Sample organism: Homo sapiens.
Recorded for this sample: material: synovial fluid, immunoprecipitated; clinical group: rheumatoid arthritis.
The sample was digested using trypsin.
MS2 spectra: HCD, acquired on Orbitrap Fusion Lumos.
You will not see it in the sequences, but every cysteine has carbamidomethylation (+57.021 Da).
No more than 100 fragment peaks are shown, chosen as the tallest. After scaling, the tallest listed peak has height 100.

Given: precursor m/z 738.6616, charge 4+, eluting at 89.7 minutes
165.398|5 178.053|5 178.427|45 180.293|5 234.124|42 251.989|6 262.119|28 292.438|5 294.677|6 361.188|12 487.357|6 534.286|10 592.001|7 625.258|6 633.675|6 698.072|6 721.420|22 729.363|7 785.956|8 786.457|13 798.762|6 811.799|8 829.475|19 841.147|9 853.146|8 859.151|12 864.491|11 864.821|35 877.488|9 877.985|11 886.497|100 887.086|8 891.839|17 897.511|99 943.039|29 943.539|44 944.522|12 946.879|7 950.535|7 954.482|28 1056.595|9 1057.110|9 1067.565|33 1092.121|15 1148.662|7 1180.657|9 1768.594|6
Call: NFVASHIANILNSEELDIQDLKKLVK, probability 0.90
PTMs: none
Error: +1.5 ppm
Backbone bonds with an ion: 12 of 25
Protein: Apolipoprotein B-100 (APOB, P04114)
Protein positions: 591-616
Species: Homo sapiens
Observed mass: 2950.617 Da
Order taken from the database: N1-F2, A4-S5, E14-K22, K23-K26
Labelled peaks: 487.357 [y4], 785.956 [y13^2], 829.475 [y14^2], 886.497 [y15^2], 943.039 [y16^2], 1056.595 [y18^2], 1092.121 [y19^2], 1148.662 [y20^2], 811.799 [y21^3], 864.491 [y23^3], 897.511 [y24^3], 262.119 [b2], 361.188 [b3], 954.482 [b9], 1067.565 [b10], 534.286 [b10^2], 1180.657 [b11], 877.488 [y15-H2O^2], 877.985 [y15-NH3^2], 234.124 [a2], 786.457 [y13^2+i], 943.539 [y16^2+i]